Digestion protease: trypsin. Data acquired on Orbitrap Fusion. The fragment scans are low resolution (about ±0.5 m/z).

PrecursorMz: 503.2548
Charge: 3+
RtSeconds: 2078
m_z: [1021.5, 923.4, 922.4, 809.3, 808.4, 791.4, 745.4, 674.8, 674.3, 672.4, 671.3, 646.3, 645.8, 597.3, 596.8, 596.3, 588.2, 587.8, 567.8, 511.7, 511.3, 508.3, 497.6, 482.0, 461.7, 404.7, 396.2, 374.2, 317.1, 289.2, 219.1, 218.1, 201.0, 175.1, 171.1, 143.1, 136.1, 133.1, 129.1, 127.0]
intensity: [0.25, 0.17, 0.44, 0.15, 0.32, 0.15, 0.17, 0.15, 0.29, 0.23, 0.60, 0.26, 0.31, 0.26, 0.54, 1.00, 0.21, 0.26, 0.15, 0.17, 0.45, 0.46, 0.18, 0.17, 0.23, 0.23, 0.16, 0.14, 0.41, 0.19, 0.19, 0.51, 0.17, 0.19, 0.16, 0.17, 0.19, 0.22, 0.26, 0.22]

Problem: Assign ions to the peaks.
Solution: y1 (175.1), y4 (508.3), y5 (671.3), y6 (808.4), y6++ (404.7), y7 (922.4), y7++ (461.7), y8 (1021.5), y8++ (511.3), y9++ (567.8), y10++ (596.3), y11++ (645.8), y12++ (674.3), b2 (218.1), b3 (317.1), b4 (374.2), y6-NH3 (791.4), a1 (133.1), a3 (289.2), parent-H2O+++ (497.6), Imm-Y (136.1), y5 13C (672.4), y6 13C (809.3), y7 13C (923.4)

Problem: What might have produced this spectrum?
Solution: C(+57.02)GVGIVNHYYVAR
Estimated confidence: secure, 99%
Competing matches: none close

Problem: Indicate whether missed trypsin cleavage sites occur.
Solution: Count: 0.

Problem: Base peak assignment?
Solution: It is y10++ at m/z 596.3: the last 10 residues (GIVNHYYVAR), charge 2+.